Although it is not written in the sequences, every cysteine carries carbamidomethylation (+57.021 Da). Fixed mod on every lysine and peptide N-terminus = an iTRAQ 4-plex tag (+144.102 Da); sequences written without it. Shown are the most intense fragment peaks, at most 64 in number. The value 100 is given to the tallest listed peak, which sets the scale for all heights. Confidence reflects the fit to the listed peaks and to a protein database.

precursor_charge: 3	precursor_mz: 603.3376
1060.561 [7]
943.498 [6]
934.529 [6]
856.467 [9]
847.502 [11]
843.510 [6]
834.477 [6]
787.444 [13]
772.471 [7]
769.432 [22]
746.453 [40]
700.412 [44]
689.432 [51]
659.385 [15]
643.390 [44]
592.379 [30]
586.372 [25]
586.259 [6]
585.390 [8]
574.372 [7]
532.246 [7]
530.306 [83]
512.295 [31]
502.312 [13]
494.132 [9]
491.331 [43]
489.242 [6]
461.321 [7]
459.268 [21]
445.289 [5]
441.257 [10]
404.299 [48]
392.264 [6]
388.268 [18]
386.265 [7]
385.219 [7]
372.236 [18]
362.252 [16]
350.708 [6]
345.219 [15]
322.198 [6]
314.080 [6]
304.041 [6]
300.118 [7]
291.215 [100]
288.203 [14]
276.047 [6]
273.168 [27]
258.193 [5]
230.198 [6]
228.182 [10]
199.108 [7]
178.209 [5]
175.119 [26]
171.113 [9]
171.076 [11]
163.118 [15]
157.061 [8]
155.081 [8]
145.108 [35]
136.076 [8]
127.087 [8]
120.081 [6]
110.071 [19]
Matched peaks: 127.087 = internal GP-CO, 145.108 = cleaved tag, 155.081 = internal GP, 171.113 = internal LG, 199.108 = internal PT, 273.168 = b1+, 291.215 = y1+, 345.219 = y5++, 372.236 = b2+, 404.299 = y2+, 441.257 = b3-H2O+, 459.268 = b3+, 491.331 = y3+, 502.312 = a4+, 512.295 = b4-H2O+, 530.306 = b4+, 574.372 = y4-H2O+, 592.379 = y4+, 643.390 = b5+, 689.432 = y5+, 700.412 = b6+, 746.453 = y6+, 769.432 = b7-H2O+, 787.444 = b7+, 847.502 = y7+, 856.467 = b8-H2O+, 934.529 = y8+, 943.498 = b9-H2O+
Candidate: QVSALGSSSTGPTSLK [confident]
Chemical formula: C71[13C]6H134N20[15N]2O27 | Calculated monoisotopic mass: 1806.9931 Da | Precursor mass error: -1.2 ppm | Matched intensity: 69% | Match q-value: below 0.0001 | Protein: Dynein regulatory complex subunit 5 (Tcte1, A6H639) | Organism: Mus musculus | Measured neutral mass: 1806.991 Da

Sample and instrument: The sample derives from Mus musculus. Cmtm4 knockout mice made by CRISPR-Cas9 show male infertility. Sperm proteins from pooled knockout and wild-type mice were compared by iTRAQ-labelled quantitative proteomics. Sample details: material: sperm; itraq mix: Cmtm4 knockout and wild type. Proteolytic enzyme: trypsin. Measurements were performed with Q Exactive as the instrument.